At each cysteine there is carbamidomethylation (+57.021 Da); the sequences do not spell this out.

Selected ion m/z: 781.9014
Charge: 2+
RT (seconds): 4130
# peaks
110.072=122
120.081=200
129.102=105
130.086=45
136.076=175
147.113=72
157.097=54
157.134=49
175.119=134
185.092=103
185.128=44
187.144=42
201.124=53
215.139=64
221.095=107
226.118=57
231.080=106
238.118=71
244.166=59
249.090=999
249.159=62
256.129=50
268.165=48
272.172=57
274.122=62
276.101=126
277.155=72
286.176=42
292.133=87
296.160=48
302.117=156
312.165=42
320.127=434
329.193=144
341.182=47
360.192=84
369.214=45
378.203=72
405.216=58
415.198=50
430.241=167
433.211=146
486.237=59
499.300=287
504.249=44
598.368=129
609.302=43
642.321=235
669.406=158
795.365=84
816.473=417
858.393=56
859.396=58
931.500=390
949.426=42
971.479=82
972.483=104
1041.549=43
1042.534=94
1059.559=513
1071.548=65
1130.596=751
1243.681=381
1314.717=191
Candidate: M[Oxidation]TALAQDFAVGLGPR - 0.99
Formula: C68H111N19O21S; Calculated mass: 1561.7923 Da; Mass error: -2.6 ppm; Backbone bonds with an ion: 12 of 14; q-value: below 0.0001; Protein match: Carnitine O-palmitoyltransferase 1, liver isoform (CPT1A, P50416); Position in protein: 202-216; Protein's organism: Homo sapiens; Observed mass: 1561.788 Da
Annotated peaks: imm(F) 120.081 | internal VG-CO 129.102 | internal VG 157.097 | internal AL-CO 157.134 | y1 175.119 | b2-CH4SO 185.092 | internal AL 185.128 | a2 221.095 | b2-H2O 231.080 | b2 249.090 | b3-CH4SO 256.129 | internal LGP 268.165 | y2 272.172 | internal TAL 286.176 | a3 292.133 | b3-H2O 302.117 | y3-NH3 312.165 | b3 320.127 | y3 329.193 | b4-CH4SO 369.214 | a4 405.216 | b4-H2O 415.198 | b4 433.211 | b5-H2O 486.237 | y5 499.300 | b5 504.249 | y6 598.368 | y7 669.406 | y8 816.473 | y9 931.500 | y10-H2O 1041.549 | y10-NH3 1042.534 | y10 1059.559 | y11 1130.596 | y12 1243.681 | y13 1314.717
Likely also present: LYTLVLTDPDAPSR, 2+, precursor 780.92. Ions: b2 277.155 | b3 378.203 | y4 430.241 | y6 642.321 | y8 858.393 | y9 971.479

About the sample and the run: The sample derives from Homo sapiens. Sample conditions: strain: VCaP; material: prostate cancer cell line. The digest was prepared with trypsin. Instrument: Q Exactive Plus (fragmentation by HCD).